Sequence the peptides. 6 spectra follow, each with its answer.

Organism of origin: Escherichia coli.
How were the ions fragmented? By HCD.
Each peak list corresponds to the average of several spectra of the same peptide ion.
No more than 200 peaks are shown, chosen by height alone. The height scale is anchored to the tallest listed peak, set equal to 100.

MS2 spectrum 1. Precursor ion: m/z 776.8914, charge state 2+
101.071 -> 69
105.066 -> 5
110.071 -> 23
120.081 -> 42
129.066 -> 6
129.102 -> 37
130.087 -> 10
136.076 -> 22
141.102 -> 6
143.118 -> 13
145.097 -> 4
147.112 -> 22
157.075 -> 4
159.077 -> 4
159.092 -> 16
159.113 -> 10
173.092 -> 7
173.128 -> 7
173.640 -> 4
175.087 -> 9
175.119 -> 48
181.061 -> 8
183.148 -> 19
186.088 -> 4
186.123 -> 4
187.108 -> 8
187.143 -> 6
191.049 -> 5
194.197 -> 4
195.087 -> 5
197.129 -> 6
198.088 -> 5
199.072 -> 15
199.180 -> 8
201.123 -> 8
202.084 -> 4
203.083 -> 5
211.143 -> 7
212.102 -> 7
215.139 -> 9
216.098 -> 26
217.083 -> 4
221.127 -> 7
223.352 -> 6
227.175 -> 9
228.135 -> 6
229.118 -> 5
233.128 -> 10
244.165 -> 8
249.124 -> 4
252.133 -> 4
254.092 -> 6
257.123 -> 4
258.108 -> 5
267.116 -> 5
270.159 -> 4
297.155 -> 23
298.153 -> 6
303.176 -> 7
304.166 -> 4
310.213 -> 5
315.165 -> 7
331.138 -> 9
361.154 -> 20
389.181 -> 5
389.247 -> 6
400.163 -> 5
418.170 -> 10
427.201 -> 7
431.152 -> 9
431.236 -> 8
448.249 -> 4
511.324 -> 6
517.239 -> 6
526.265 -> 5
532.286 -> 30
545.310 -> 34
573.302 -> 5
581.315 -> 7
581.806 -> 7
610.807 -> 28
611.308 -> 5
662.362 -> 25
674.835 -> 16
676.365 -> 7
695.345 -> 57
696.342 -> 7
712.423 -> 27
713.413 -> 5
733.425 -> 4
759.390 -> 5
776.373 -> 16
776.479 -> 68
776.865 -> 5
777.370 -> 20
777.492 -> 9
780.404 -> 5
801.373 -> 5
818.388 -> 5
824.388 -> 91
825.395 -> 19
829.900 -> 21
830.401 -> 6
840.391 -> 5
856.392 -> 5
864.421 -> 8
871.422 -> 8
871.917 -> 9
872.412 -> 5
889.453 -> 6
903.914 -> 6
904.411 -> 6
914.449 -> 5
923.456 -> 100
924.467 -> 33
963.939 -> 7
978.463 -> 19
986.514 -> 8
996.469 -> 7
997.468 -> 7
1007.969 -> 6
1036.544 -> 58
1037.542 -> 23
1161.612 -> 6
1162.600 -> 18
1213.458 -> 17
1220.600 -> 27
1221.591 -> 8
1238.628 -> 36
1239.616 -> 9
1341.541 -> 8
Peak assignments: 175.12 is y1 +R; 303.18 is y2 +Q; 431.24 is y3 +Q; 532.29 is y4 +T; 695.35 is y5 +Y; 824.39 is y6 +E; 923.46 is y7 +V; 1036.54 is y8 +L; 1238.63 is y9 +W[+15.9949]; 187.11 is b2 +VS; 315.17 is b3 +Q; 517.24 is b4 +W[+15.9949]; 1220.60 is y9-H2O; 610.81 is y9-H2O++; 674.84 is y10-H2O++; 297.16 is b3-H2O; 159.11 is a2; 198.09 is internal SQ-H2O; 201.12 is internal VE-CO; 216.10 is internal SQ; 229.12 is internal VE; 257.12 is internal QQ; 331.14 is internal QW[+15.9949]; 400.16 is internal SQW[+15.9949]-H2O; 418.17 is internal SQW[+15.9949]; 101.07 is imm. Q; 136.08 is imm. Y; 159.09 is imm. W; 298.15 is b3-H2O M+1; 611.31 is y9-H2O++ M+1; 696.34 is y5 M+1; 825.40 is y6 M+1; 924.47 is y7 M+1; 1037.54 is y8 M+1; 1221.59 is y9-H2O M+1; 1239.62 is y9 M+1
Candidates, best first: {"VSQW[+15.9949]LVEYTQQR": "99%"}
Protein: Aerobic glycerol-3-phosphate dehydrogenase (glpD, P13035); Species: Escherichia coli

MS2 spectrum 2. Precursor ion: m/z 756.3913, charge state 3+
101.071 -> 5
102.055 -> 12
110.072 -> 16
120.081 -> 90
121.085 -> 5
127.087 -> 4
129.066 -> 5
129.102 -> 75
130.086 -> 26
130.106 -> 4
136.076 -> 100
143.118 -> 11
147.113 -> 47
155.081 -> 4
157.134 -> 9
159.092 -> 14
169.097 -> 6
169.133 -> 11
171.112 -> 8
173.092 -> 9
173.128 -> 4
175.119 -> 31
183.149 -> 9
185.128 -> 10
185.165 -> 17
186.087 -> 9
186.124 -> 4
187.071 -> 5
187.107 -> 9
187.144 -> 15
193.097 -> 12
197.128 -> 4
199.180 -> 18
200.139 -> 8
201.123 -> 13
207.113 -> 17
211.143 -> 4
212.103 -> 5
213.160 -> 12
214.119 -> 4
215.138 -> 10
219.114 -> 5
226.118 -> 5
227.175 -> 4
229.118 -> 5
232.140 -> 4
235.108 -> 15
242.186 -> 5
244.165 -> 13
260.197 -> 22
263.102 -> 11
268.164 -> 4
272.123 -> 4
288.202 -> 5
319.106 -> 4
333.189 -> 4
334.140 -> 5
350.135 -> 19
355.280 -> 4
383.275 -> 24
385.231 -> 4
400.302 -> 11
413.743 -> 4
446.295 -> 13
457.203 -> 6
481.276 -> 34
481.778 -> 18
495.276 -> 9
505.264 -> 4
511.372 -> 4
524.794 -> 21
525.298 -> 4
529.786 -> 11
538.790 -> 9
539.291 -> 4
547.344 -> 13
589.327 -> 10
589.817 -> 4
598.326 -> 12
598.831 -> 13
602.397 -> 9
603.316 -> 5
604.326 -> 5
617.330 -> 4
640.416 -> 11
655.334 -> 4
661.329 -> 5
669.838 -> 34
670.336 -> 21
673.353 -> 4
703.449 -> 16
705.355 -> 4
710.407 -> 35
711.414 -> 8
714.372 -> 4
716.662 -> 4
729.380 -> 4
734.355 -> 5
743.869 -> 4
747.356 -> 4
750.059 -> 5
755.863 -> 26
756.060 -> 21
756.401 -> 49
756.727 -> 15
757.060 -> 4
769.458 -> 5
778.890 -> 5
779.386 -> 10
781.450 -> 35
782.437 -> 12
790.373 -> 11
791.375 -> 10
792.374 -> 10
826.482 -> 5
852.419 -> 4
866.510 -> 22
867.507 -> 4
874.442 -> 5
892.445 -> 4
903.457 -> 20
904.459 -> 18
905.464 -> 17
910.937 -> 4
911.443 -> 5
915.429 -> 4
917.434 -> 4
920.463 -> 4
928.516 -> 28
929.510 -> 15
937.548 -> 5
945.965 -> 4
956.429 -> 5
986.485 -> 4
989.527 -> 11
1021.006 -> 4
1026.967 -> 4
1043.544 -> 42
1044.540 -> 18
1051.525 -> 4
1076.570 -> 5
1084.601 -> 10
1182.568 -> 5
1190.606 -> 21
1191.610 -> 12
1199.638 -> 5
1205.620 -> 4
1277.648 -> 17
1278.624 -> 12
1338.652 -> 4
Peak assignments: 175.12 is y1 +R; 602.40 is y5; 703.45 is y6 +T; 866.51 is y7 +Y; 937.55 is y8 +A; 1084.60 is y9 +F; 1199.64 is y10 +D; 892.45 is y15++; 1021.01 is y17++ +KE; 227.18 is b2 +LL; 355.28 is b3 +K; 920.46 is b8; 200.14 is y3-NH3++; 169.13 is b3-H2O++; 903.46 is b8-NH3; 917.43 is b16-H2O++; 199.18 is a2; 756.40 is prec+++; 334.14 is internal DFA; 350.14 is internal EGY; 102.06 is imm. E; 120.08 is imm. F; 136.08 is imm. Y; 121.09 is imm. F M+1; 756.73 is prec+++ M+1; 757.06 is prec+++ M+2; 867.51 is y7 M+1; 904.46 is b8-NH3 M+1; 905.46 is b8-NH3 M+2
Candidates, best first: {"LLKEEGYSF[+0.9840]DFAYTSVLKR": "99%"}
Protein: 2,3-bisphosphoglycerate-dependent phosphoglycerate mutase (gpmA, P62707); Species: Escherichia coli

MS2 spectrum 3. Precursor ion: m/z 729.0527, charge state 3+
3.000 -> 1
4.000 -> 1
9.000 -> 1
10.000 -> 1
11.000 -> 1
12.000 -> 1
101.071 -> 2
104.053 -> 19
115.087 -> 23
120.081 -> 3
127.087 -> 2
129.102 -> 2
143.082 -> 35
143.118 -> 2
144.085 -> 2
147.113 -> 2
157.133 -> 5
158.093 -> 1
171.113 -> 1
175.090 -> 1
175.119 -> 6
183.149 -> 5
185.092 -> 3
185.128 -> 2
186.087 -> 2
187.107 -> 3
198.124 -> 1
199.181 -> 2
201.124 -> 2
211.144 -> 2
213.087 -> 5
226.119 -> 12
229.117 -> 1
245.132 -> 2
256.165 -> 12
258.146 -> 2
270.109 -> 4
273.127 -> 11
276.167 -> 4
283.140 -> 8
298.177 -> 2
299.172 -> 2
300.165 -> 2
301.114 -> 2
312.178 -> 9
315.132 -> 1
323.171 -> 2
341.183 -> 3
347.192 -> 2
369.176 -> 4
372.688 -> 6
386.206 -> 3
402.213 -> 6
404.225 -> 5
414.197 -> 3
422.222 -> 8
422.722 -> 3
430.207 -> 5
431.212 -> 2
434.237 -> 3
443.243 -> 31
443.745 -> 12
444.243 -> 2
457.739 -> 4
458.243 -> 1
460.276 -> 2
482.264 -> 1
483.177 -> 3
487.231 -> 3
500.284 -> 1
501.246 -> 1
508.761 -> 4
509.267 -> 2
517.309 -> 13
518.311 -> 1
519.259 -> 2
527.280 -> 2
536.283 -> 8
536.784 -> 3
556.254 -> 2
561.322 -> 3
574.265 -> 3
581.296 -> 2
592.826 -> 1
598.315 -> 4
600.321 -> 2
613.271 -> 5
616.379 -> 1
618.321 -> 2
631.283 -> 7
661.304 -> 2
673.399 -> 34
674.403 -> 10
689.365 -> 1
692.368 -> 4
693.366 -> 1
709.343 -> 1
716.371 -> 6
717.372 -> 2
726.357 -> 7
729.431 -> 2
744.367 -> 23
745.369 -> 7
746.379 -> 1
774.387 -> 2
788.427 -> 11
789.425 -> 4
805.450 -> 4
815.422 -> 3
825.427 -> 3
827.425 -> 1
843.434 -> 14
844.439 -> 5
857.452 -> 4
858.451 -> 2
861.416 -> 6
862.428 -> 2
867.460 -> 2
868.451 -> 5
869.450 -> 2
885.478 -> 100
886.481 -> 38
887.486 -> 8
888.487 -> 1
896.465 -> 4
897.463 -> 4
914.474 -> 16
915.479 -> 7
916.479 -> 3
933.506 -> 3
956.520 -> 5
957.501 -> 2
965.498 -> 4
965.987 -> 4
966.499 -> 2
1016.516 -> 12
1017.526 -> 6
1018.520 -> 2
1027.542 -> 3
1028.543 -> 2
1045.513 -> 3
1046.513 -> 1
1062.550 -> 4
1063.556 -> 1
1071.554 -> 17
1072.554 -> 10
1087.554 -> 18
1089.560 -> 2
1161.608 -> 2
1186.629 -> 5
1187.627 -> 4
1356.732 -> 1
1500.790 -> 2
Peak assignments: 175.12 is y1 +R; 276.17 is y2 +T; 404.23 is y3 +Q; 517.31 is y4 +L; 616.38 is y5 +V; 673.40 is y6 +G; 788.43 is y7 +D; 885.48 is y8 +P; 443.24 is y8++; 1016.52 is y9 +M; 508.76 is y9++; 1087.55 is y10 +A; 1186.63 is y11 +V; 1356.73 is y13 +GL; 1500.79 is y15 +GS; 965.50 is y19++; 143.08 is b1 +[+43.0058]-V; 256.17 is b2 +L; 158.09 is y1-NH3; 500.28 is y4-NH3; 867.46 is y8-H2O; 434.24 is y8-H2O++; 815.42 is y16-H2O++; 115.09 is a1; 143.12 is internal GL-CO; 171.11 is internal GL; 183.15 is internal LP-CO; 185.09 is internal PD-CO; 186.09 is internal QG; 198.12 is internal PQ-CO; 211.14 is internal LP; 213.09 is internal PD; 226.12 is internal PQ; 258.15 is internal SGL; 270.11 is internal PDG; 283.14 is internal PQG; 369.18 is internal PDGV; 430.21 is internal PQGF; 482.26 is internal PDGVL; 487.23 is internal PQGFG; 574.27 is internal PQGFGS; 101.07 is imm. Q; 104.05 is imm. M; 120.08 is imm. F; 144.09 is b1 M+1; 431.21 is internal PQGF M+1; 443.75 is y8++ M+1; 444.24 is y8++ M+2; 509.27 is y9++ M+1; 518.31 is y4 M+1; 674.40 is y6 M+1; 789.43 is y7 M+1; 886.48 is y8 M+1; 887.49 is y8 M+2; 888.49 is y8 M+3; 965.99 is y19++ M+1; 966.50 is y19++ M+2; 1017.53 is y9 M+1; 1018.52 is y9 M+2; 1187.63 is y11 M+1
Candidates, best first: {"[+43.0058]-VLPQGFGSGLVAMPDGVLQTR": "99%"}
Protein: UPF0098 protein YbhB (ybhB, P12994); Species: Escherichia coli

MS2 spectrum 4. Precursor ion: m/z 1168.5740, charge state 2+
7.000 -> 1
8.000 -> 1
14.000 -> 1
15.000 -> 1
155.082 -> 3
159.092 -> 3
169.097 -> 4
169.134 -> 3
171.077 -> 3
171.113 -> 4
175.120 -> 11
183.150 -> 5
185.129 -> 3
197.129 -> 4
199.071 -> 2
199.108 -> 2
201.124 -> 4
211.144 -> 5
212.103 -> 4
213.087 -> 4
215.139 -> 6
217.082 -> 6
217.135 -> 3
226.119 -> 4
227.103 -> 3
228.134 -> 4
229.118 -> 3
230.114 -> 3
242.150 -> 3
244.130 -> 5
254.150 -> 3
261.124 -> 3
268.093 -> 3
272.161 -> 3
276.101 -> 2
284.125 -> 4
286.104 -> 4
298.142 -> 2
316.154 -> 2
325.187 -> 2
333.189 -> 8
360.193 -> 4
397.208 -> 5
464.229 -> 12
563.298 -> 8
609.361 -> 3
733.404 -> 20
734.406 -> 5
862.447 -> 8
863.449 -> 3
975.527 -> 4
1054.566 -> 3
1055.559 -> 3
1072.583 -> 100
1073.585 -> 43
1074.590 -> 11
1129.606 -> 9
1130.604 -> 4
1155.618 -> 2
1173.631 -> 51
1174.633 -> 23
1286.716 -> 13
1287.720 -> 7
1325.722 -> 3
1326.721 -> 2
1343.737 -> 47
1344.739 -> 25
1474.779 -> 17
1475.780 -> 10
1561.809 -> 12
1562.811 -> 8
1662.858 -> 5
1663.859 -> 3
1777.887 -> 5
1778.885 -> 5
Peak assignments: 175.12 is y1 +R; 333.19 is y3 +GT; 464.23 is y4 +M; 563.30 is y5 +V; 733.40 is y7 +GL; 862.45 is y8 +E; 975.53 is y9 +L; 1072.58 is y10 +P; 1173.63 is y11 +T; 1286.72 is y12 +L; 1343.74 is y13 +G; 1474.78 is y14 +M; 1561.81 is y15 +S; 1662.86 is y16 +T; 1777.89 is y17 +D; 1054.57 is y10-H2O; 1055.56 is y10-NH3; 1155.62 is y11-H2O; 1325.72 is y13-H2O; 171.11 is internal GL; 183.15 is internal PL-CO; 197.13 is internal LT-H2O; 199.07 is internal DT-H2O; 199.11 is internal TP; 211.14 is internal PL; 215.14 is internal LT; 217.08 is internal DT; 254.15 is internal GLT-H2O; 272.16 is internal GLT; 276.10 is internal SMG; 298.14 is internal VDT-H2O; 316.15 is internal VDT; 397.21 is internal PLEG; 609.36 is internal PLEGLV; 734.41 is y7 M+1; 863.45 is y8 M+1; 1073.59 is y10 M+1; 1074.59 is y10 M+2; 1174.63 is y11 M+1; 1287.72 is y12 M+1; 1326.72 is y13-H2O M+1; 1344.74 is y13 M+1; 1475.78 is y14 M+1; 1562.81 is y15 M+1; 1663.86 is y16 M+1; 1778.89 is y17 M+1
Candidates, best first: {"NGKC[+57.0215]VDTSMGLTPLEGLVMGTR": "99%"}
Protein: Acetate kinase (ackA, P0A6A3); Species: Escherichia coli

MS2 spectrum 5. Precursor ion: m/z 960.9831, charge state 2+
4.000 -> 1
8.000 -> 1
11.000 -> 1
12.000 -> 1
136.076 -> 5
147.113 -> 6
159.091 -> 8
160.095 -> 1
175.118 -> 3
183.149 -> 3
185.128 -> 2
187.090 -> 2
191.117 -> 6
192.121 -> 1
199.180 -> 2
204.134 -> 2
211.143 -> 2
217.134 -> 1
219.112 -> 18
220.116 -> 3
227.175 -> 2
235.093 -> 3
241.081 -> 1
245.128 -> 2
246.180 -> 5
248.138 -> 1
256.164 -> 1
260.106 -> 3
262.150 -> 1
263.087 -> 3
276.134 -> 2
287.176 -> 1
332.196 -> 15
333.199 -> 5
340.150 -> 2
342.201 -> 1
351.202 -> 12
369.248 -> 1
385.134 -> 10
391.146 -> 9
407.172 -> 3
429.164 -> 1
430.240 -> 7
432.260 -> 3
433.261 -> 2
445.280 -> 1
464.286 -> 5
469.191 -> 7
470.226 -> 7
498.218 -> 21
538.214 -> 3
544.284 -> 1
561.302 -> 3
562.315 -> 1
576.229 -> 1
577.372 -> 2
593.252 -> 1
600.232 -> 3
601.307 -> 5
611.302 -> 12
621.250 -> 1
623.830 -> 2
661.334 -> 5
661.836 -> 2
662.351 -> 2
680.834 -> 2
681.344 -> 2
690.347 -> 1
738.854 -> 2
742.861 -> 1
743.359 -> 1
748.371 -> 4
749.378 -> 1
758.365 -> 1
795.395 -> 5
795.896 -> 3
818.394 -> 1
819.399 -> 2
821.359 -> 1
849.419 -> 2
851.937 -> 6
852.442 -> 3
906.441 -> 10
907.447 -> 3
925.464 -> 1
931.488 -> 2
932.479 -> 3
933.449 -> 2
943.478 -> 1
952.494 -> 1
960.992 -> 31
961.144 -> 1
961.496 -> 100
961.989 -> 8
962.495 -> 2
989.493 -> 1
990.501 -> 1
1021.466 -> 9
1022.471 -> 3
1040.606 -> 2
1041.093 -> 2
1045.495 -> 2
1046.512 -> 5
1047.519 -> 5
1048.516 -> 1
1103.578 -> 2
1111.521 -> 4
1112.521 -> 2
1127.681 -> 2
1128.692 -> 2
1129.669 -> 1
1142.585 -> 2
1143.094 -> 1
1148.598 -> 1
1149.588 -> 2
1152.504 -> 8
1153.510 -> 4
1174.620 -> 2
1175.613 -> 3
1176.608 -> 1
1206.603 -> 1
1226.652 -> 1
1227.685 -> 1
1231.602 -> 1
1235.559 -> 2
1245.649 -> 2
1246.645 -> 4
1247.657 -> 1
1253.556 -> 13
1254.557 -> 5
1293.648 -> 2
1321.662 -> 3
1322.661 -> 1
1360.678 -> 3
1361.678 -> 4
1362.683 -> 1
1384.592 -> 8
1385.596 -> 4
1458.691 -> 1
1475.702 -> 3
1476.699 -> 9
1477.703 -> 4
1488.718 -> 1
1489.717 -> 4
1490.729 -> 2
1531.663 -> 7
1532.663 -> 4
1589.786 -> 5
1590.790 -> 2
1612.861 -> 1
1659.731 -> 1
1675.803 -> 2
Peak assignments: 147.11 is y1 +K; 246.18 is y2 +V; 432.26 is y3 +W; 561.30 is y4 +E; 690.35 is y5 +E; 819.40 is y6 +Q[+0.9840]; 932.48 is y7 +I; 1175.61 is y9 +KD; 1246.65 is y10 +A; 623.83 is y10++; 1361.68 is y11 +D; 681.34 is y11++; 1476.70 is y12 +D; 738.85 is y12++; 1589.79 is y13 +I; 795.40 is y13++; 851.94 is y14++ +L; 925.46 is y15++ +F; 219.11 is b2 +AF; 332.20 is b3 +L; 445.28 is b4 +I; 989.49 is b9; 1231.60 is b11 +IQ[+0.9840]; 1360.68 is b12 +E; 680.83 is b12++; 1489.72 is b13 +E; 1675.80 is b14 +W; 544.28 is y4-NH3; 1458.69 is y12-H2O; 191.12 is a2; 961.50 is a9; 952.49 is prec-NH3++; 960.99 is prec++; 342.20 is internal LID; 159.09 is imm. W; 160.10 is imm. W M+1; 192.12 is a2 M+1; 220.12 is b2 M+1; 333.20 is b3 M+1; 433.26 is y3 M+1; 562.32 is y4 M+1; 795.90 is y13++ M+1; 852.44 is y14++ M+1; 962.50 is a9 M+1; 1176.61 is y9 M+1; 1247.66 is y10 M+1; 1362.68 is y11 M+1; 1477.70 is y12 M+1; 1490.73 is b13 M+1; 1590.79 is y13 M+1
Candidates, best first: {"AFLIDDAKDIQ[+0.9840]EEWVK": "99%"}
Protein: 4-hydroxy-3-methylbut-2-enyl diphosphate reductase (ispH, P62623); Species: Escherichia coli

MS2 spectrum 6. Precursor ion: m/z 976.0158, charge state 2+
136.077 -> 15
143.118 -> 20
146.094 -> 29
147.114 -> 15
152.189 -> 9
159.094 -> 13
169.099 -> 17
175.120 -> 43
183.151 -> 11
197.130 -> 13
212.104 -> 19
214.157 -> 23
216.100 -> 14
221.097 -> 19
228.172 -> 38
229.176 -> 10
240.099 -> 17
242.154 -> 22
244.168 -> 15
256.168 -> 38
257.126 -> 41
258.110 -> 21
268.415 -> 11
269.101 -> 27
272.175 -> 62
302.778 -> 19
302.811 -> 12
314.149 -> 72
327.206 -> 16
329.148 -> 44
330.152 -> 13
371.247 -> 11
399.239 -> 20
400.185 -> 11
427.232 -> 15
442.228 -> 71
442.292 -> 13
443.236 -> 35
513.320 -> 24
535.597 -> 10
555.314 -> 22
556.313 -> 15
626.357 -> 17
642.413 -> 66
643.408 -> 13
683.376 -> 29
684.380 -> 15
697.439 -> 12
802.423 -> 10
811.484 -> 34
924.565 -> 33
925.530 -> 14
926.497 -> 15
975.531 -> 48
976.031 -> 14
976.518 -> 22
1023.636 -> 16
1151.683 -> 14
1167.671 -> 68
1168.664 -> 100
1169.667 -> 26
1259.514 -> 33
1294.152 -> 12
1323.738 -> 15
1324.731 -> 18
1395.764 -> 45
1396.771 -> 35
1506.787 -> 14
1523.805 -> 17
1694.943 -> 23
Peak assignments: 175.12 is y1 +R; 272.18 is y2 +P; 371.25 is y3 +V; 513.32 is y5 +AA; 697.44 is y7 +AL; 811.48 is y8 +N; 924.57 is y9 +L; 1023.64 is y10 +V; 1151.68 is y11 +Q; 1395.76 is y13 +DE; 1523.81 is y14 +Q; 258.11 is b2 +[+58.0055]-AQ; 1506.79 is y14-NH3; 240.10 is b2-H2O; 976.03 is prec++; 242.15 is internal AAV; 256.17 is internal ALA; 327.21 is internal VLN; 427.23 is internal QGIQ; 976.52 is prec++ M+1; 1396.77 is y13 M+1
Candidates, best first: {"[+58.0055]-AQGIQDEQVLNALAAVPR": "99%"}
Protein: Protein-L-isoaspartate O-methyltransferase (pcm, P0A7A5); Species: Escherichia coli